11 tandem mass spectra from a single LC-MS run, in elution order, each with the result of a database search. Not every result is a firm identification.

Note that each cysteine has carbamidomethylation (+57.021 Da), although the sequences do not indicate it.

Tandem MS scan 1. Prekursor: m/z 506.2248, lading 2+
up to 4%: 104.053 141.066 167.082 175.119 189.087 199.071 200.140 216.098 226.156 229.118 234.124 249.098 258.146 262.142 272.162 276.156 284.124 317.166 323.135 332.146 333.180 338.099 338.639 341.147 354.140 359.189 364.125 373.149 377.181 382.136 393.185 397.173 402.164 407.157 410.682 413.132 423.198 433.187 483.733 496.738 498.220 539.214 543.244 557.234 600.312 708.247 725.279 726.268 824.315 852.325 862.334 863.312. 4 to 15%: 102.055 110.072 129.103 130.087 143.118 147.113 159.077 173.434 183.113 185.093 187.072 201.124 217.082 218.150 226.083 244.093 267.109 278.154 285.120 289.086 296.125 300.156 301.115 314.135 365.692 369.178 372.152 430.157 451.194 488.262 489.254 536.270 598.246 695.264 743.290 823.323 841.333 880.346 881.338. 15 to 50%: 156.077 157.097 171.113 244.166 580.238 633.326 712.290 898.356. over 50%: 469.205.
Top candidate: IGENEPSEH
Reliability: near certain
Mass error: +4.5 ppm
Matched intensity: 64%
Fragment ions: 102.055 is immonium E; 110.072 is immonium H; 143.118 is a2; 156.077 is y1; 157.097 is internal-PS-CO; 159.077 is internal-GE-CO; 167.082 is internal-PS-H2O; 171.113 is b2; 185.093 is internal-PS; 187.072 is internal-GE; 189.087 is internal-SE-CO; 199.071 is internal-SE-H2O; 216.098 is internal-EN-CO; 217.082 is internal-SE; 226.083 is internal-EN-H2O; 244.093 is internal-EN; 267.109 is y2-H2O; 272.162 is a3; 285.120 is y2; 296.125 is internal-EPS-H2O; 300.156 is b3; 301.115 is internal-GEN; 314.135 is internal-EPS; 323.135 is internal-NEP-H2O; 341.147 is internal-NEP; 354.140 is y3-H2O; 372.152 is y3; 397.173 is b4-NH3; 430.157 is internal-GENE; 451.194 is y4-H2O; 469.205 is y4; 543.244 is b5; 580.238 is y5-H2O; 598.246 is y5; 695.264 is y6-NH3; 712.290 is y6; 823.323 is y7-H2O; 841.333 is y7; 880.346 is y8-H2O; 898.356 is y8

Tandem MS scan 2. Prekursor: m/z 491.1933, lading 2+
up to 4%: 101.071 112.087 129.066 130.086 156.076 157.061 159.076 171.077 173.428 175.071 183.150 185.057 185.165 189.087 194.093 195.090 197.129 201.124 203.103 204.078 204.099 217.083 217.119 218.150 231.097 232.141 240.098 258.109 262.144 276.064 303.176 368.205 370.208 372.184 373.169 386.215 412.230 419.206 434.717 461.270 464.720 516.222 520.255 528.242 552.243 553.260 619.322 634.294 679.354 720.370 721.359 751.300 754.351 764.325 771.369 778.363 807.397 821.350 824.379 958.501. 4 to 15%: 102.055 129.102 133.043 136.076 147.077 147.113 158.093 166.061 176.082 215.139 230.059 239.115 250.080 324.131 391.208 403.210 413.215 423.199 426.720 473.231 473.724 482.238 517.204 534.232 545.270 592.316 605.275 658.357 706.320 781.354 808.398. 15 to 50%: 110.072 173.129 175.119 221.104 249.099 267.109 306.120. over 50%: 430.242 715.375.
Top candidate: CDTDSPMR
Reliability: likely
Fragment ions: 112.087 is immonium R-NH3; 133.043 is a1; 158.093 is y1-NH3; 175.119 is y1; 276.064 is b2; 403.210 is y3; 605.275 is y5; 706.320 is y6; 821.350 is y7

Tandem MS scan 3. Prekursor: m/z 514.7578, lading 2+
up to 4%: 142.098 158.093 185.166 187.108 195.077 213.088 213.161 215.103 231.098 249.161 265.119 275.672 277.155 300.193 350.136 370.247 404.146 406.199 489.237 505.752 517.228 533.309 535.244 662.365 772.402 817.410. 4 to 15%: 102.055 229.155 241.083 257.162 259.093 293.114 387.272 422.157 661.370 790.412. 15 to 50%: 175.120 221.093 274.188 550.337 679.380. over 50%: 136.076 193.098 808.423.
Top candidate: GYEEYIVR
Reliability: near certain
Mass error: +3.5 ppm
Matched intensity: 94%
Species: Arabidopsis thaliana
Fragment ions: 102.055 is immonium E; 136.076 is immonium Y; 158.093 is y1-NH3; 175.120 is y1; 185.166 is internal-IV-CO; 193.098 is a2; 213.161 is internal-IV; 221.093 is b2; 231.098 is internal-EE-CO; 241.083 is internal-EE-H2O; 249.161 is internal-YI-CO; 257.162 is y2-NH3; 259.093 is internal-EE; 265.119 is internal-YE-CO; 274.188 is y2; 275.672 is y4²⁺; 277.155 is internal-YI; 293.114 is internal-YE; 350.136 is b3; 370.247 is y3-NH3; 387.272 is y3; 404.146 is internal-YEE-H2O; 406.199 is internal-EYI; 422.157 is internal-YEE; 505.752 is prec-H2O²⁺; 533.309 is y4-NH3; 535.244 is internal-EEYI; 550.337 is y4; 661.370 is y5-H2O; 679.380 is y5; 790.412 is y6-H2O; 808.423 is y6

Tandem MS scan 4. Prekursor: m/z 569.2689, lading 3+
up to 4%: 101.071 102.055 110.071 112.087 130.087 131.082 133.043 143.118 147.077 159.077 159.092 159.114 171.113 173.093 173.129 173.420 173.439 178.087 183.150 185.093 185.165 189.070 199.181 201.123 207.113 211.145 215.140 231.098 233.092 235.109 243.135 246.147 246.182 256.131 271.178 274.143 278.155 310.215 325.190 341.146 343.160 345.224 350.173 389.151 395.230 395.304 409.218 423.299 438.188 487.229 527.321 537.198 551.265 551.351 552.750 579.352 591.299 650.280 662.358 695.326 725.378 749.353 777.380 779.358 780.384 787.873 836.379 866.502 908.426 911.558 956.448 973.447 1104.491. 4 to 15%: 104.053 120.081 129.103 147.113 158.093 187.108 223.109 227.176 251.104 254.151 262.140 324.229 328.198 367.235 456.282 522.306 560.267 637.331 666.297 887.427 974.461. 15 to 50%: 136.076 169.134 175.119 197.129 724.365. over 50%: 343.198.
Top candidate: MGQTALMHSVICDDK
Reliability: very likely
Mass error: +12.6 ppm
Matched intensity: 12%
Species: Arabidopsis thaliana
Fragment ions: 101.071 is immonium Q; 104.053 is immonium M; 110.071 is immonium H; 129.103 is y1-H2O; 130.087 is y1-NH3; 133.043 is immonium C(cam); 147.113 is y1; 189.070 is b2; 262.140 is y2; 487.229 is y8²⁺; 537.198 is y4; 552.750 is y9²⁺; 650.280 is y5; 695.326 is y12²⁺; 749.353 is y6; 779.358 is y14-NH3²⁺; 787.873 is y14²⁺; 836.379 is y7; 973.447 is y8; 1104.491 is y9

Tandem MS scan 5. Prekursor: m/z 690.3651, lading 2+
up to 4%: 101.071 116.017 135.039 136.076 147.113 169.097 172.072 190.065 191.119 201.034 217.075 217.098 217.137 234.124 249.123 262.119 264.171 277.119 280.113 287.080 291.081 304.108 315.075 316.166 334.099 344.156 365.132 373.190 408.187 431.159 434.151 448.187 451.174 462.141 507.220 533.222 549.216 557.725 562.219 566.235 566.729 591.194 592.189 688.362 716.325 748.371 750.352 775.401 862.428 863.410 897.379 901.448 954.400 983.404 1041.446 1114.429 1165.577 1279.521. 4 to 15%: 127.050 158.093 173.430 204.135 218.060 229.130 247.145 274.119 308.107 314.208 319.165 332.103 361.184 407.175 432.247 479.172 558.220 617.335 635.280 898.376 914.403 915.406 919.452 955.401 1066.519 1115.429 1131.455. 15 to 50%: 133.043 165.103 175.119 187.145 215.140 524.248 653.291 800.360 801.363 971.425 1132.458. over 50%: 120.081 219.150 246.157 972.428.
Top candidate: TIVFGSSAGQIN(+0.98)GK
Reliability: very likely
Mass error: +4.6 ppm
Matched intensity: 25%
Fragment ions: 101.071 is immonium Q; 120.081 is immonium F; 147.113 is y1; 187.145 is a2; 204.135 is y2; 215.140 is b2; 314.208 is b3; 319.165 is y3; 344.156 is internal-SAGQ; 432.247 is y4; 617.335 is y6; 688.362 is y7; 775.401 is y8; 862.428 is y9; 901.448 is y10-H2O; 919.452 is y10; 1066.519 is y11; 1165.577 is y12

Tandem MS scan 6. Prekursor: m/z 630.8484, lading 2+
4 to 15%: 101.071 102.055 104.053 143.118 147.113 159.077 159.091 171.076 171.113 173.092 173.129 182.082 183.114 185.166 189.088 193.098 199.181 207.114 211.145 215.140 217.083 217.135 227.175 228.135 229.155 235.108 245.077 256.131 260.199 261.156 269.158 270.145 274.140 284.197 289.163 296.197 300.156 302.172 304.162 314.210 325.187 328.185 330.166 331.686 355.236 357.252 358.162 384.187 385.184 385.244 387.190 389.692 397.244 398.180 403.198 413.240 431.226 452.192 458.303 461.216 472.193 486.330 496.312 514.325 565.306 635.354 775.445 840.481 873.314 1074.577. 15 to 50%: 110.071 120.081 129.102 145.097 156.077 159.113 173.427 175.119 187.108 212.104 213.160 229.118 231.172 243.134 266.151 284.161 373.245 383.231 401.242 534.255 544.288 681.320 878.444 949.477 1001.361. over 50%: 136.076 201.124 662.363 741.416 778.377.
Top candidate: SVSFVPADTPLK
Reliability: very likely
Mass error: +4.8 ppm
Matched intensity: 14%
Fragment ions: 120.081 is immonium F; 129.102 is y1-H2O; 147.113 is y1; 159.113 is a2; 187.108 is b2; 256.131 is b3-H2O; 260.199 is y2; 274.140 is b3; 357.252 is y3; 403.198 is b4-H2O; 458.303 is y4; 741.416 is y7; 840.481 is y8; 1074.577 is y10

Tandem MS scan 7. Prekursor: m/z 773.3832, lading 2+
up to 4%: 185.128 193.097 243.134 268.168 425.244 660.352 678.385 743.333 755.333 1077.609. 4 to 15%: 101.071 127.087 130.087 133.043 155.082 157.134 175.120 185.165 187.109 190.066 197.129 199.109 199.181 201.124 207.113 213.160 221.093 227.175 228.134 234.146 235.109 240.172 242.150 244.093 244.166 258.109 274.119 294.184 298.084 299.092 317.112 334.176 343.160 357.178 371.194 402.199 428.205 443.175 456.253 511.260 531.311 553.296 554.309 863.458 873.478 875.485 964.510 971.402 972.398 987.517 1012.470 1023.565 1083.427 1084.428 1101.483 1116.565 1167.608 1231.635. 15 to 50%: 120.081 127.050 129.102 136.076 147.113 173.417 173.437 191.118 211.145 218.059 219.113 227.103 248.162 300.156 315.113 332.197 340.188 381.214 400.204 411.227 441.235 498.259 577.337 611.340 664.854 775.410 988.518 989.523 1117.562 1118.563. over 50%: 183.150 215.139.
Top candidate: CGPIENVYLSYTK with an M+2 precursor
Reliability: near certain
Matched intensity: 31%
Fragment ions: 129.102 is y1-H2O; 130.087 is y1-NH3; 133.043 is a1; 136.076 is immonium Y; 147.113 is y1; 190.066 is a2; 218.059 is b2; 248.162 is y2; 268.168 is internal-GPI; 315.113 is b3; 340.188 is internal-PIE; 357.178 is internal-IEN; 400.204 is a4; 411.227 is y3; 428.205 is b4; 498.259 is y4; 611.340 is y5; 873.478 is y7; 987.517 is y8; 988.518 is y8 13C; 989.523 is y8 13C2; 1116.565 is y9; 1117.562 is y9 13C; 1118.563 is y9 13C2

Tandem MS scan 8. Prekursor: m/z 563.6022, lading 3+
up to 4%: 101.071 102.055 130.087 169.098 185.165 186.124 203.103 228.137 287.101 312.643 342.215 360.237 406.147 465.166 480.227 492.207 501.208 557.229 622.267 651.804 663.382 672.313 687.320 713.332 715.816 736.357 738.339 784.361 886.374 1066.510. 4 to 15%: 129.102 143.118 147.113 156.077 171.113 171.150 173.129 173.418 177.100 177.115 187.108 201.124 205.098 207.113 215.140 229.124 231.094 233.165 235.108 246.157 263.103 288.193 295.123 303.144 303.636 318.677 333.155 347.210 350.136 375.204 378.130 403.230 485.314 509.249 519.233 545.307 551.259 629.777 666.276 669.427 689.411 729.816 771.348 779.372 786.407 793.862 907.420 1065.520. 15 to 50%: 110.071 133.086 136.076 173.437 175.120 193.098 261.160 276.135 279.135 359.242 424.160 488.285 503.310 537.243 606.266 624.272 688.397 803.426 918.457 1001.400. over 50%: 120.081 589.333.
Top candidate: HN(+0.98)GNISFDDVTEIAR
Reliability: likely
Alternatives: HNGN(+0.98)ISFDDVTEIAR (long shot)
These differ only in where the modification sits.
Fragment ions for the first candidate: 102.055 is immonium E; 110.071 is immonium H; 120.081 is immonium F; 173.129 is internal-IS-CO; 175.120 is y1; 201.124 is internal-IS; 207.113 is internal-SF-CO; 228.137 is internal-NI; 235.108 is internal-SF; 246.157 is y2; 263.103 is internal-FD; 287.101 is internal-N(+0.98)GN; 303.636 is b6-H2O²⁺; 312.643 is b6²⁺; 342.215 is y3-NH3; 350.136 is internal-SFD; 359.242 is y3; 378.130 is internal-FDD; 406.147 is b4-H2O; 424.160 is b4; 465.166 is internal-SFDD; 488.285 is y4; 501.208 is b9²⁺; 509.249 is a5; 519.233 is b5-H2O; 537.243 is b5; 589.333 is y5; 606.266 is b6-H2O; 624.272 is b6; 688.397 is y6; 771.348 is b7; 786.407 is y7-NH3; 803.426 is y7; 886.374 is b8; 918.457 is y8; 1001.400 is b9; 1065.520 is y9

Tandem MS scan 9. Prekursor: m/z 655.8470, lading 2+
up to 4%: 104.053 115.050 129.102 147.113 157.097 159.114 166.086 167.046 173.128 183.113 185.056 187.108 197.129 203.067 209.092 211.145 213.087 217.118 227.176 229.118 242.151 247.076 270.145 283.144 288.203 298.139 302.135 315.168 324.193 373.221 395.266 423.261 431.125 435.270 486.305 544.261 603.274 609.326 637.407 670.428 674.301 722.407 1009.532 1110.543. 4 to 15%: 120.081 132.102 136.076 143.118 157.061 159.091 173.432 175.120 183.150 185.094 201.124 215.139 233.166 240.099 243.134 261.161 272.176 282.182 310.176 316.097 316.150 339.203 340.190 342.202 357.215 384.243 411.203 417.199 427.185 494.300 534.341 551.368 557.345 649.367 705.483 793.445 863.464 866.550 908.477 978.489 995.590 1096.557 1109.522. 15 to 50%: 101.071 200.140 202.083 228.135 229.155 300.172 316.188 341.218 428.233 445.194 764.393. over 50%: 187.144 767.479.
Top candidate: TISTDALDALYK
Reliability: near certain
Mass error: +2.2 ppm
Matched intensity: 17%
Fragment ions: 129.102 is y1-H2O; 136.076 is immonium Y; 147.113 is y1; 187.144 is a2; 197.129 is b2-H2O; 215.139 is b2; 310.176 is y2; 423.261 is y3; 494.300 is y4; 609.326 is y5; 722.407 is y6; 793.445 is y7; 908.477 is y8; 1009.532 is y9; 1096.557 is y10

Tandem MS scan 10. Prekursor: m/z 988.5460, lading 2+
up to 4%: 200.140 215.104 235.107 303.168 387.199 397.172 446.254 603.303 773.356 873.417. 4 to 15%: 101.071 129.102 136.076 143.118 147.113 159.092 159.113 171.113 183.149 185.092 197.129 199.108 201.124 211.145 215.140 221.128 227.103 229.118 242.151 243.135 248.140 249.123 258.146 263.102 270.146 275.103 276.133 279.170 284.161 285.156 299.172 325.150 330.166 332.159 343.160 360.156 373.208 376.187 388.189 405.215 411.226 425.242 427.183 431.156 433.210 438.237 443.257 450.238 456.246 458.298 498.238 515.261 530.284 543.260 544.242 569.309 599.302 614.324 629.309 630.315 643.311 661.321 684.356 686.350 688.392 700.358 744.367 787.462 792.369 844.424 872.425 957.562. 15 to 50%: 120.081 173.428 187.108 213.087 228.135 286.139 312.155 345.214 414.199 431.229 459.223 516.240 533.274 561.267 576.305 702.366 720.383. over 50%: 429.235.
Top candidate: SVSSLLTTTEAVVTEIPTK
Reliability: toss-up
Fragment ions: 129.102 is y1-H2O; 147.113 is y1; 159.113 is a2; 187.108 is b2; 343.160 is b4-H2O; 345.214 is y3; 456.246 is b5-H2O; 458.298 is y4; 688.392 is b7; 787.462 is y7; 957.562 is y9

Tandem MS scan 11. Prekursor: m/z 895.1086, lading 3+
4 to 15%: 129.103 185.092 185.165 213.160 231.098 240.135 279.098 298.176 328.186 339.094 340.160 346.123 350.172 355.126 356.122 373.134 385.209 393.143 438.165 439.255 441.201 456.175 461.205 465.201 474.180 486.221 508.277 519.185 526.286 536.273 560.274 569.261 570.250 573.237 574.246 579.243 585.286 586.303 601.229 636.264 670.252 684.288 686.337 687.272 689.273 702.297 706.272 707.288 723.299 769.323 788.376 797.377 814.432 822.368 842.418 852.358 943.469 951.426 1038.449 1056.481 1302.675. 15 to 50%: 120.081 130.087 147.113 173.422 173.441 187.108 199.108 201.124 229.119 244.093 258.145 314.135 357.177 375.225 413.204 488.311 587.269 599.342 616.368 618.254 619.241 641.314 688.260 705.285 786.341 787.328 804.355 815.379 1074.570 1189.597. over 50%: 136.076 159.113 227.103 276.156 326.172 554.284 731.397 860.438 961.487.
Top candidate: SVYDNGSVFSPEVLDLTEDQLVEK
Reliability: near certain
Mass error: +4.7 ppm
Matched intensity: 74%
Fragment ions: 120.081 is immonium F; 129.103 is y1-H2O; 130.087 is y1-NH3; 136.076 is immonium Y; 147.113 is y1; 159.113 is a2; 185.092 is internal-SP; 185.165 is internal-VL-CO; 187.108 is b2; 199.108 is internal-PE-CO; 201.124 is internal-EV-CO; 213.160 is internal-VL; 227.103 is internal-PE; 229.119 is internal-EV; 231.098 is internal-TE; 244.093 is internal-DQ; 258.145 is y2-H2O; 276.156 is y2; 279.098 is internal-YD; 314.135 is internal-SPE; 326.172 is internal-PEV; 328.186 is internal-VLD; 346.123 is internal-TED; 350.172 is b3; 355.126 is internal-EDQ-H2O; 357.177 is internal-DQL; 373.134 is internal-EDQ; 375.225 is y3; 393.143 is internal-YDN; 413.204 is internal-SPEV; 439.255 is internal-PEVL; 461.205 is internal-FSPE; 465.201 is b4; 486.221 is internal-EDQL; 488.311 is y4; 554.284 is internal-PEVLD; 579.243 is b5; 586.303 is y10-H2O²⁺; 599.342 is y5-NH3; 616.368 is y5; 618.254 is b6-H2O; 619.241 is b6-NH3; 636.264 is b6; 705.285 is b7-H2O; 706.272 is b7-NH3; 723.299 is b7; 731.397 is y6; 804.355 is b8-H2O; 814.432 is y14²⁺; 822.368 is b8; 860.438 is y7; 943.469 is y8-H2O; 951.426 is b9-H2O; 961.487 is y8; 1038.449 is b10-H2O; 1074.570 is y9; 1189.597 is y10; 1302.675 is y11

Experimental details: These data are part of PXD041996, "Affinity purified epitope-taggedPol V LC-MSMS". The sample was sourced from Arabidopsis thaliana. Sample conditions: strain: T87 cell line; material: cultured cells; genotype: stably expressing 3xFLAG-10xHis-NRPE1 and GFP; extract: anti-FLAG affinity purified Pol V complex; medium: JPL3 medium. Digestion was done with trypsin. Spectra were acquired by HCD fragmentation; the instrument was Q Exactive.